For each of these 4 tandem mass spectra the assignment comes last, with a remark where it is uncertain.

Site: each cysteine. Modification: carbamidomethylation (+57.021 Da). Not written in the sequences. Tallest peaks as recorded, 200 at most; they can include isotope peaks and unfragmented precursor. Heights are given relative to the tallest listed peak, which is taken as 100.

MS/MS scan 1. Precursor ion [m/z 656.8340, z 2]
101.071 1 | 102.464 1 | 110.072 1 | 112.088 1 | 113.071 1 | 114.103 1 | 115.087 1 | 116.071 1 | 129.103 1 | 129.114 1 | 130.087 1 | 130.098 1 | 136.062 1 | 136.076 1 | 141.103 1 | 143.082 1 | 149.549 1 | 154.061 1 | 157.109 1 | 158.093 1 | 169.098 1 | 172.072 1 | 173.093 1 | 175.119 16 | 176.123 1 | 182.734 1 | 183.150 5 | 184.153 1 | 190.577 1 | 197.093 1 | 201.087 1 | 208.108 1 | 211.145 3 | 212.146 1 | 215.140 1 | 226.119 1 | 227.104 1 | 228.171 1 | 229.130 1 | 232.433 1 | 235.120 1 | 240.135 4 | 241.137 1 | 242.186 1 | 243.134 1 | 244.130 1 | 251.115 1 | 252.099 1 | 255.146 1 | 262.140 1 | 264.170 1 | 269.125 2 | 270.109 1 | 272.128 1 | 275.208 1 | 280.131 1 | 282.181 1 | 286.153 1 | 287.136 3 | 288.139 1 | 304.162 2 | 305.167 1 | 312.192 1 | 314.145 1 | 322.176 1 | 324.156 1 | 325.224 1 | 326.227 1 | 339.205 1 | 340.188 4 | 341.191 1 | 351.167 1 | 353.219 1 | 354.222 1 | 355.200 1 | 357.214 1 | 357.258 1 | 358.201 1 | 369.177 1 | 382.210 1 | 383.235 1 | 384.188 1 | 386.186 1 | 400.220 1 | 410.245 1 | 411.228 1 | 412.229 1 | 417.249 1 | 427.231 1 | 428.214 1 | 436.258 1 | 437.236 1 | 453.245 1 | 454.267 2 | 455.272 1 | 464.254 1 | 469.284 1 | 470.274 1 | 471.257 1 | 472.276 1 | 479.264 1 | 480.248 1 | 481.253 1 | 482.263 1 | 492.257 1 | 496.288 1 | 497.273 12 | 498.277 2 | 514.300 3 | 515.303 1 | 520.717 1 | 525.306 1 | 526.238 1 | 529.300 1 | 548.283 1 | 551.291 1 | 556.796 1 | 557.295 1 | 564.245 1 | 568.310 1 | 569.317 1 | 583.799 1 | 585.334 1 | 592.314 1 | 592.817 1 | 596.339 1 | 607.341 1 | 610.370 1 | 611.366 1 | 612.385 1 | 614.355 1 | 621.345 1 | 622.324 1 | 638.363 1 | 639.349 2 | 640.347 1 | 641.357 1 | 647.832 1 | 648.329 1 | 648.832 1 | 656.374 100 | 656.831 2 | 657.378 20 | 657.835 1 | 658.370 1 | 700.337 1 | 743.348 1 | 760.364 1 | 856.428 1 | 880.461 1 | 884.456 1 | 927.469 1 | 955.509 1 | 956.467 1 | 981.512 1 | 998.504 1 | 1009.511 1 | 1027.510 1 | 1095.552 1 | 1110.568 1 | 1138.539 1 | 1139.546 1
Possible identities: {"EAPAALGNREER": "90%"}
Calculated monoisotopic mass: 1311.6531 Da
Ions assigned: 112.088 R-NH3 immonium; 129.114 R immonium; 157.109 y1-H2O; 158.093 y1-NH3; 173.093 a2; 175.119 y1; 176.123 y1 M+1; 201.087 b2; 240.135 int(APA); 241.137 int(APA) M+1; 280.131 b3-H2O; 286.153 y2-H2O; 287.136 y2-NH3; 288.139 y2-NH3 M+1; 304.162 y2; 305.167 y2 M+1; 351.167 b4-H2O; 353.219 int(PAAL); 354.222 int(PAAL) M+1; 369.177 b4; 437.236 y7++; 548.283 y10-NH3++; 556.796 y10++; 557.295 y10++ M+1; 583.799 y11-NH3++; 592.314 y11++; 592.817 y11++ M+1; 647.832 parent-H2O++; 648.329 parent-H2O++ M+1; 648.832 parent-H2O++ M+2; 656.831 parent++; 743.348 y6-NH3; 760.364 y6; 856.428 y7-NH3; 880.461 b9; 927.469 y8-NH3; 981.512 a10; 998.504 y9-NH3; 1009.511 b10; 1095.552 y10-NH3

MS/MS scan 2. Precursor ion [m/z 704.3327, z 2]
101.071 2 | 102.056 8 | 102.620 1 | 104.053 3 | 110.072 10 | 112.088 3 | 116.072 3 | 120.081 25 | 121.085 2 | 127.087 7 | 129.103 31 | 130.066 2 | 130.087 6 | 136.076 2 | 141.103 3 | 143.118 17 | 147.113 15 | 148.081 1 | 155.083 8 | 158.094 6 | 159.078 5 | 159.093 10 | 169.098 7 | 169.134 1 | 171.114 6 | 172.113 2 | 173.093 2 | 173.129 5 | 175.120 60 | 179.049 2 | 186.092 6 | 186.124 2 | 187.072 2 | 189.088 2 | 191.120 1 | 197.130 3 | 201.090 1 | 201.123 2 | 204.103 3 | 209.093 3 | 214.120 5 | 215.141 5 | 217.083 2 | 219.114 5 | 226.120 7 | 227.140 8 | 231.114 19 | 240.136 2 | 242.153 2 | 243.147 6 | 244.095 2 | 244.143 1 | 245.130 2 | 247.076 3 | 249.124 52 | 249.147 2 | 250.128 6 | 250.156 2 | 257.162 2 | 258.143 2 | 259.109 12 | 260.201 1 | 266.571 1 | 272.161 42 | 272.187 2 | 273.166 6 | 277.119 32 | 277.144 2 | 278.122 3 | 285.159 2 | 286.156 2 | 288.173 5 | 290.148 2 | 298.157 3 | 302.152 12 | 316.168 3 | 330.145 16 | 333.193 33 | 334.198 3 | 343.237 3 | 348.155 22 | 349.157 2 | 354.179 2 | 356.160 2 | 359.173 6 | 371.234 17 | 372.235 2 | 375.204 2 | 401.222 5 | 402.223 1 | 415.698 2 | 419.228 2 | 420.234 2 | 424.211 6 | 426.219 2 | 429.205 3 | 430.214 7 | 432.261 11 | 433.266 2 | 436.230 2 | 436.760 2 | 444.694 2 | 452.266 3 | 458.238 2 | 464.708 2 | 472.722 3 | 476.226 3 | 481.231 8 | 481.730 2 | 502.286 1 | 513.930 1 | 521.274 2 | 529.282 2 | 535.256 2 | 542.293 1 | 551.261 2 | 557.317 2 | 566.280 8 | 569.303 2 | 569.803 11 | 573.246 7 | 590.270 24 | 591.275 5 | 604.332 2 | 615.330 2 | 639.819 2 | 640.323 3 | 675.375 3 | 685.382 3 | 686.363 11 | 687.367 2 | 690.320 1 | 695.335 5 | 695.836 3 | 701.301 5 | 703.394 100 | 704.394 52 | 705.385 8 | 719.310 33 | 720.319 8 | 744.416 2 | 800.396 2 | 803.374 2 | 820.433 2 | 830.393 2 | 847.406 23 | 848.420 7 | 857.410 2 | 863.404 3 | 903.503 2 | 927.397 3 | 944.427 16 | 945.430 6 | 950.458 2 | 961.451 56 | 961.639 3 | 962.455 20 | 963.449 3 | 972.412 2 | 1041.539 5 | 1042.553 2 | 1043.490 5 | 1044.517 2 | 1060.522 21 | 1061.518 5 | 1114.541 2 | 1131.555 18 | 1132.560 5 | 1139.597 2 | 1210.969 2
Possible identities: {"EFAVNKENWDR": "99%"}
Calculated monoisotopic mass: 1406.6579 Da
Ions assigned: 102.056 a1; 112.088 R-NH3 immonium; 120.081 F immonium; 121.085 F immonium M+1; 143.118 int(AV-CO); 158.094 y1-NH3; 159.093 W immonium; 171.114 int(AV); 175.120 y1; 186.124 int(VN-CO); 191.120 int(FA-CO); 214.120 int(VN); 219.114 int(FA); 240.136 int(KE-H2O); 243.147 int(NK); 244.095 int(EN); 249.124 a2; 250.128 a2 M+1; 258.143 int(KE); 259.109 b2-H2O; 277.119 b2; 278.122 b2 M+1; 285.159 int(AVN); 290.148 y2; 330.145 b3-H2O; 348.155 b3; 349.157 b3 M+1; 415.698 y6-NH3++; 424.211 y6++; 472.722 y7-NH3++; 476.226 y3; 481.231 y7++; 481.730 y7++ M+1; 551.261 b9-NH3++; 566.280 y9++; 573.246 y4-NH3; 590.270 y4; 591.275 y4 M+1; 639.819 y10++; 695.335 parent-H2O++; 695.836 parent-H2O++ M+1; 701.301 y5-H2O; 719.310 y5; 720.319 y5 M+1; 800.396 b7-H2O; 830.393 y6-NH3; 847.406 y6; 944.427 y7-NH3; 945.430 y7-NH3 M+1; 961.451 y7; 962.455 y7 M+1; 1043.490 y8-NH3; 1060.522 y8; 1061.518 y8 M+1; 1114.541 y9-NH3; 1131.555 y9; 1132.560 y9 M+1

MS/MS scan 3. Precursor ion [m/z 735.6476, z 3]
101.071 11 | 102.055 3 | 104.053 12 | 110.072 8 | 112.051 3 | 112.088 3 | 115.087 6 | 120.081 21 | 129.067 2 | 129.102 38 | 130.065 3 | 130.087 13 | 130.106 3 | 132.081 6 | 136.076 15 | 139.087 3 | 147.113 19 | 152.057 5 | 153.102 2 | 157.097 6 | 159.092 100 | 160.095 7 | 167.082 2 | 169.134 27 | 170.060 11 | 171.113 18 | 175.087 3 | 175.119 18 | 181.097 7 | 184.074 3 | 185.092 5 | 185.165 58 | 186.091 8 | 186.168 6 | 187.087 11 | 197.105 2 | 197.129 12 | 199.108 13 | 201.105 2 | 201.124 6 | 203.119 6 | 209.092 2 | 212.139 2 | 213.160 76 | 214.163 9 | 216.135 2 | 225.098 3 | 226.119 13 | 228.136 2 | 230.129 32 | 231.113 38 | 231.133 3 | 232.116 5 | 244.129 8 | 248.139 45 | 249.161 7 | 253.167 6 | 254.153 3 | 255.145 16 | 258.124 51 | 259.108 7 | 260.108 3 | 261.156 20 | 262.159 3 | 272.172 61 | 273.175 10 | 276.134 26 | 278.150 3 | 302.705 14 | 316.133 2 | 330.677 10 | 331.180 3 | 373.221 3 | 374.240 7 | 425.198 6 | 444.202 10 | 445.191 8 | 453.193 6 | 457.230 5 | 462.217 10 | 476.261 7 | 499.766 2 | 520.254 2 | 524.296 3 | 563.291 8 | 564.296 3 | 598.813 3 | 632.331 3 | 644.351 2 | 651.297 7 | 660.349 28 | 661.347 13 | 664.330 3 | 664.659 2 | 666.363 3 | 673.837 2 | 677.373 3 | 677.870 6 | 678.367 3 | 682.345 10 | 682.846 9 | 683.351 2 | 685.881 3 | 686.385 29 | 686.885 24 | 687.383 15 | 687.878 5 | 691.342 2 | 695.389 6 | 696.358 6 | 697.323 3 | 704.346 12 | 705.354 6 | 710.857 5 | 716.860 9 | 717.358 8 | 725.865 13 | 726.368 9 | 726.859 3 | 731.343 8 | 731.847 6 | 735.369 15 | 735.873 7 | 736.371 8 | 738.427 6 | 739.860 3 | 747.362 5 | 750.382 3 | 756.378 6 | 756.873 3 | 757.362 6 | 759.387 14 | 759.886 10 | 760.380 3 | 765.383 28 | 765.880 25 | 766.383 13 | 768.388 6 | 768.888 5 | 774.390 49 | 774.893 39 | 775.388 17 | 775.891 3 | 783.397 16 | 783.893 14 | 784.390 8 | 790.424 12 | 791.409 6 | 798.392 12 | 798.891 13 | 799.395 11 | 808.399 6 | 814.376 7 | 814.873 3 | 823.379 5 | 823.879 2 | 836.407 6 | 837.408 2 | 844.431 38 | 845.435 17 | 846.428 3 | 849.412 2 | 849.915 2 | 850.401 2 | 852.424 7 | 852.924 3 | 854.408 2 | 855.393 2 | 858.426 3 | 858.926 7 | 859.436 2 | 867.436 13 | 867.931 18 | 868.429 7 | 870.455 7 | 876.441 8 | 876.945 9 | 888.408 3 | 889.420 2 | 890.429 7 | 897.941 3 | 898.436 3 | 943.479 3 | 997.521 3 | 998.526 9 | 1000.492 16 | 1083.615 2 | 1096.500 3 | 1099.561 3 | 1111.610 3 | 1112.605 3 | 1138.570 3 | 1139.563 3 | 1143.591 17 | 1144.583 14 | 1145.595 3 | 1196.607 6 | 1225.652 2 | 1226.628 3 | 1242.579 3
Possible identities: {"QFWPSS[+79.9663]RPQS[+79.9663]PSPSGFPR": "70%", "QFWPS[+79.9663]SRPQS[+79.9663]PSPSGFPR": "25%"}
Localization is not certain.
Ions assigned for the leading candidate: 101.071 a1; 112.088 R-NH3 immonium; 120.081 F immonium; 159.092 W immonium; 160.095 W immonium M+1; 175.119 y1; 248.139 a2; 255.145 y2-NH3; 258.124 b2-H2O; 259.108 b2-NH3; 272.172 y2; 273.175 y2 M+1; 276.134 b2; 330.677 y6++; 331.180 y6++ M+1; 444.202 b3-H2O; 445.191 b3-NH3; 457.230 y9-H3PO4++; 462.217 b3; 476.261 y4; 563.291 y5; 564.296 y5 M+1; 660.349 y6; 661.347 y6 M+1; 823.379 y15-H3PO4++; 823.879 y15-H3PO4++ M+1; 844.431 y8; 845.435 y8 M+1; 1138.570 y11-H3PO4

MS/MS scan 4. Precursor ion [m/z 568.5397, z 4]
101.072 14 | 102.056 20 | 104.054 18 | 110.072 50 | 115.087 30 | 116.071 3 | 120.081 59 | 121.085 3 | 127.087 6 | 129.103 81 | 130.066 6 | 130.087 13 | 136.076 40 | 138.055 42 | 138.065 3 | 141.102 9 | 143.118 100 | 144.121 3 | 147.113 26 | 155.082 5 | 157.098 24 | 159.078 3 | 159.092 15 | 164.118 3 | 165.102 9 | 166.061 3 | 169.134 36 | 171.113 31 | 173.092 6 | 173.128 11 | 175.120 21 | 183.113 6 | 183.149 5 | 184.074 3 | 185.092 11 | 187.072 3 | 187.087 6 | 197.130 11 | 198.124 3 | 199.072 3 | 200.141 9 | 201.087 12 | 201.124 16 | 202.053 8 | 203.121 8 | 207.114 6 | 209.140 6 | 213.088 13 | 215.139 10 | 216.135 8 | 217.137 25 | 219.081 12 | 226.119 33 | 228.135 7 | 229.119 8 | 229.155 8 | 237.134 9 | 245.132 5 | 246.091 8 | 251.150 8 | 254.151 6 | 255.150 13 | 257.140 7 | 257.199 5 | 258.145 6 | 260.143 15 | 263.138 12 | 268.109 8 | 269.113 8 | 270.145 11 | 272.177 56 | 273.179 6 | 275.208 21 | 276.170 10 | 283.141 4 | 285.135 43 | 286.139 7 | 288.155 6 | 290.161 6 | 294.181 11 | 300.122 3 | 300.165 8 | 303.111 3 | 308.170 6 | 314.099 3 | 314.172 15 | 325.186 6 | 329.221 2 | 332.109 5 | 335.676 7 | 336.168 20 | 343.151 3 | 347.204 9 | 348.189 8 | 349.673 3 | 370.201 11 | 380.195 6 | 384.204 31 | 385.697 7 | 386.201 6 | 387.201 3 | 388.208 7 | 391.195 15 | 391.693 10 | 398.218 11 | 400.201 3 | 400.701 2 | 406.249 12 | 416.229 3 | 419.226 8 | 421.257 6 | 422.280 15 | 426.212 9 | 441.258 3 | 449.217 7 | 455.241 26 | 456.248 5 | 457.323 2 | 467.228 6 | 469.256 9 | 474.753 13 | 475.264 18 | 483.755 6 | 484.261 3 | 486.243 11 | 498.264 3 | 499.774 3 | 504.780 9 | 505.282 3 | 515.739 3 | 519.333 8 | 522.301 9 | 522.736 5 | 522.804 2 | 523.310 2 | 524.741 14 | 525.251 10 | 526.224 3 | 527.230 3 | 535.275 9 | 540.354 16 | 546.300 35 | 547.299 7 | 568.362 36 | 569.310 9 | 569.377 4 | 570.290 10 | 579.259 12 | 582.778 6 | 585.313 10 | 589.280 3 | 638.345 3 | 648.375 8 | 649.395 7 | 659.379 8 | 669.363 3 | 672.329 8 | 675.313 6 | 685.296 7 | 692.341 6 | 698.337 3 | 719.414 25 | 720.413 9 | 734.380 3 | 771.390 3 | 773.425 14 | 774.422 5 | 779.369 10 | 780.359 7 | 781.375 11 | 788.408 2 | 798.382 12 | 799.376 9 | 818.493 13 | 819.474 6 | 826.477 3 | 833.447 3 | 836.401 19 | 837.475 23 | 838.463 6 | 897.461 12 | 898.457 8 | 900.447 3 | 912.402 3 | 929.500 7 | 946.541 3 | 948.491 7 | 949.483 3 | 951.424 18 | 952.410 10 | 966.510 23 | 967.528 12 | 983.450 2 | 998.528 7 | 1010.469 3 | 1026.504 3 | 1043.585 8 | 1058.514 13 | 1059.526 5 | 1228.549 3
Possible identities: {"AM[+15.9949]LEHSLVESDPQVAEIMKK": "90%"}
Calculated monoisotopic mass: 2270.1287 Da
Ions assigned: 101.072 Q immonium; 102.056 E immonium; 104.054 M immonium; 110.072 H immonium; 129.103 y1-H2O; 130.087 y1-NH3; 147.113 y1; 155.082 b2-CH4SO; 219.081 b2; 257.199 y2-H2O; 275.208 y2; 343.151 b6++; 406.249 y3; 519.333 y4; 522.301 y9++; 522.804 y9++ M+1; 523.310 y9++ M+2; 648.375 y5; 685.296 b6; 719.414 y6; 720.413 y6 M+1; 734.380 b7-CH4SO; 798.382 b7; 833.447 b8-CH4SO; 946.541 y8; 1043.585 y9; 1228.549 b11

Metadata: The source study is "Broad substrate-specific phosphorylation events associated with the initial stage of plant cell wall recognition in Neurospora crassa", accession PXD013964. The sample under study is from Neurospora crassa. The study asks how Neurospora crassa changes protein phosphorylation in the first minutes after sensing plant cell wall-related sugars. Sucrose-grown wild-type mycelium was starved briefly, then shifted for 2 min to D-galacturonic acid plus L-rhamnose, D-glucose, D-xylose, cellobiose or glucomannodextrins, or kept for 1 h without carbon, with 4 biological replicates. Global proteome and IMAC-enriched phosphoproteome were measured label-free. Peptides were generated by digestion with trypsin. Mass spectrometer: Q Exactive.